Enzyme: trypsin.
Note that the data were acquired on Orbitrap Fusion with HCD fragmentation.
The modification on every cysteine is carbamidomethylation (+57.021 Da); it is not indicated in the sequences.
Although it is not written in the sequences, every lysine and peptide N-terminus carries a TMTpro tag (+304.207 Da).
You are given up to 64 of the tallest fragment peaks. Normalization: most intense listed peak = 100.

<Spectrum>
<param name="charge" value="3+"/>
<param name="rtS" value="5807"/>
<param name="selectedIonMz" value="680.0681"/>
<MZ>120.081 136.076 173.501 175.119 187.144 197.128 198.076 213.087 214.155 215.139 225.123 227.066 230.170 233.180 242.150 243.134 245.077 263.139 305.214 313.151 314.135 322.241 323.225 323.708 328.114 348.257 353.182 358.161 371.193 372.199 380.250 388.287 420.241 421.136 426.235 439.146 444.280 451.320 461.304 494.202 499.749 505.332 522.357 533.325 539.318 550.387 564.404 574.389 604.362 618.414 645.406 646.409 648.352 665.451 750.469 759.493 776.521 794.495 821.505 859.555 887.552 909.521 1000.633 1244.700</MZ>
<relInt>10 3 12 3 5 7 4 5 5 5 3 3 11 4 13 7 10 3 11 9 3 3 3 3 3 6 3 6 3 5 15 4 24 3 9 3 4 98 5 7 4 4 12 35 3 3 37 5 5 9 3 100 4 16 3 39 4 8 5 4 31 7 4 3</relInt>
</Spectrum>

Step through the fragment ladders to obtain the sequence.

The neutral mass calculated from the precursor m/z 680.0681 and charge 3+ is 2037.182 Da.

With water plus a proton (19.018) as the starting point, the y ladder from the C-terminus reads:
y1 451.320: +432.302 = K(+304.21)
y2 564.404: +113.084 = L/I
y3 665.451: +101.047 = T
y4 794.495: +129.044 = E
y5 909.521: +115.026 = D
The last y ion falls 1128.67 short of MH+, which corresponds to residues left unassigned

The b series is read from the N-terminus and starts from a proton (1.007):
b1 420.241: +419.234 = D with the terminal +304.21
b2 533.325: +113.084 = L/I
b3 646.409: +113.084 = L/I
b4 759.493: +113.084 = L/I
b5 887.552: +128.059 = Q
b6 1000.633: +113.081 = L/I
b8 1244.700: +244.067 = a gap consistent with D + E

From b 1000.633, y 909.521 and the neutral mass: 129.04 = E

The peptide in the match is DLLLQLEDETLK, at 2037.185 Da by calculation. The steps do not tell L from I, so the letters chosen there are not shown by the ladders.

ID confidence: very high, 99%
Annotated peaks: 646.409 b3 | 451.320 y1 | 759.493 b4 | 564.404 y2 | 533.325 b2 | 887.552 b5 | 420.241 b1 | 665.451 y3 | 242.150 LQ internal | 305.214 cleaved tag | 245.077 ED internal | 618.414 a3 | 794.495 y4 | 909.521 y5 | 197.128 TL-H2O internal | 243.134 LE internal | 358.161 LED internal | 215.139 TL internal | 214.155 LQ-CO internal | 187.144 TL-CO internal | 859.555 a5 | 1000.633 b6 | 505.332 a2 | 227.066 ED-H2O internal | 1244.700 b8 | 225.123 LE-H2O internal | 371.193 QLE internal | 353.182 QLE-H2O internal